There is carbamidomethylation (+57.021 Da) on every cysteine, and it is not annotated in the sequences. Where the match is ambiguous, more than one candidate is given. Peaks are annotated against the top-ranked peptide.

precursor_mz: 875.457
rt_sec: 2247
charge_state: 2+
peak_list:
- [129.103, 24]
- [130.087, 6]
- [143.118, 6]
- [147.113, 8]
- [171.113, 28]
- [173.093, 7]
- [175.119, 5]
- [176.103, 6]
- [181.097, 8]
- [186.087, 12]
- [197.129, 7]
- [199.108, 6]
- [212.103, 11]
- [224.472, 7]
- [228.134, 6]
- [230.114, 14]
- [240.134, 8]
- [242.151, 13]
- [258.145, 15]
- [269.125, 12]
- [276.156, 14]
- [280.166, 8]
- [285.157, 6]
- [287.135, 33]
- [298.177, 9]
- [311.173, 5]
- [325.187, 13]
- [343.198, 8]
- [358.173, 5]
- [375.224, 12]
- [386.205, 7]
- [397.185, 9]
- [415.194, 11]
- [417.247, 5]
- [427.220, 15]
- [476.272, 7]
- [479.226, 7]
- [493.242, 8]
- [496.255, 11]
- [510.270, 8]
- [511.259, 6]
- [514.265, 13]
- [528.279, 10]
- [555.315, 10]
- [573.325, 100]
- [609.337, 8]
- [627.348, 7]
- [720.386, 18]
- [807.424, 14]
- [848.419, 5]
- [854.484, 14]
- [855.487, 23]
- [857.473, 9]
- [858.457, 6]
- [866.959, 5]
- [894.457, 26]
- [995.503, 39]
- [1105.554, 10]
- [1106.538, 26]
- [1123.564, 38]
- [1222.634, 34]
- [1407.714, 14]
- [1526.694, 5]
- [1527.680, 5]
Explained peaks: 129.103 (y1-H2O+), 130.087 (y1-NH3+), 143.118 (a2+), 147.113 (y1+), 171.113 (b2+), 173.093 (int AT), 181.097 (int PT-H2O), 186.087 (int GQ), 199.108 (int PT), 212.103 (int QT-H2O), 228.134 (int QV), 230.114 (int QT), 242.151 (b3+), 258.145 (y2-H2O+), 269.125 (int TGQ-H2O), 276.156 (y2+), 280.166 (int PTV-H2O), 285.157 (int GQV), 287.135 (int TGQ), 298.177 (int PTV), 325.187 (b4-H2O+), 343.198 (b4+), 358.173 (int ATGQ), 375.224 (y3+), 386.205 (int TGQV), 427.220 (int PTVE), 476.272 (y4+), 510.270 (b6-H2O+), 528.279 (b6+), 555.315 (y5-H2O+), 573.325 (y5+), 609.337 (b7-H2O+), 627.348 (b7+), 807.424 (y7+), 894.457 (y8+), 995.503 (y9+), 1105.554 (y10-H2O+), 1106.538 (y10-NH3+), 1123.564 (y10+), 1222.634 (y11+), 1407.714 (y13+)
Best hit: IGATGQVQTSSFPTVEK (prob. 99%)
Mods: none; Calculated mass: 1748.8945 Da; Backbone bonds with an ion: 13 of 16; Residues the ladder does not order: I1-G2, G5-Q6, S11-F12

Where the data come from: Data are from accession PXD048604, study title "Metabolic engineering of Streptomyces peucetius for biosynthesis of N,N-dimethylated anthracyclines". Sample source (organism): Streptomyces peucetius subsp. caesius. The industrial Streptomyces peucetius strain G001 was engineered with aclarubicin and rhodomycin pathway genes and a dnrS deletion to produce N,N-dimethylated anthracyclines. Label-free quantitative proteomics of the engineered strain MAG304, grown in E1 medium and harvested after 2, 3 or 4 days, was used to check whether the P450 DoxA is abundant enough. Peptides were generated by digestion with trypsin. MS2 spectra: HCD, acquired on Q Exactive HF.